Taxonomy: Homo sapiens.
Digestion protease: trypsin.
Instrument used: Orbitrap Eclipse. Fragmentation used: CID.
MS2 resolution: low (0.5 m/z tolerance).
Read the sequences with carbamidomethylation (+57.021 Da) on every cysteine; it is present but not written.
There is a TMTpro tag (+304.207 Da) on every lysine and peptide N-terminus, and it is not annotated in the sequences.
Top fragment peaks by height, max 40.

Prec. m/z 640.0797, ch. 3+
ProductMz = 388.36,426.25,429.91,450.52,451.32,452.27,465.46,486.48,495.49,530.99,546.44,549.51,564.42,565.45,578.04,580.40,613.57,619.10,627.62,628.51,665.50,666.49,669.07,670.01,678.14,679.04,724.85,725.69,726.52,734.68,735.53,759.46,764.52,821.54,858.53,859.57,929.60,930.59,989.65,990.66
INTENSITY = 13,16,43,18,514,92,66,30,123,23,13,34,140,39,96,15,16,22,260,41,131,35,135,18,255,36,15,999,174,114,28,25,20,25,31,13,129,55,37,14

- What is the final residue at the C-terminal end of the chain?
  Lysine (K)

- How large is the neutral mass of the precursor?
  1917.217 Da, calculated as (m/z − 1.00728) × 3.

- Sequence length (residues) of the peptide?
  13 residues in total.

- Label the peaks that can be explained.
  451.32 is y1; 564.42 is y2; 665.50 is y3; 764.52 is y4; 821.54 is y5; 989.65 is y7; 495.49 is y7++; 530.99 is y8++; 759.46 is b4; 858.53 is b5; 929.60 is b6; 465.46 is b6++; 549.51 is b8++; 578.04 is b9++; 627.62 is b10++; 734.68 is b12++; 486.48 is y7-H2O++; 669.07 is b11-H2O++; 725.69 is b12-H2O++; 678.14 is b11++ or y11-NH3++; 452.27 is y1 isotope; 565.45 is y2 isotope; 666.49 is y3 isotope; 859.57 is b5 isotope; 930.59 is b6 isotope; 990.66 is y7 isotope

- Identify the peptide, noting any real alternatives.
  IELVVAPAGVTLK
Est. probability: 0.99

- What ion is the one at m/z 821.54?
  It is y5 at m/z 821.54: the last 5 residues (GVTLK), charge 1+.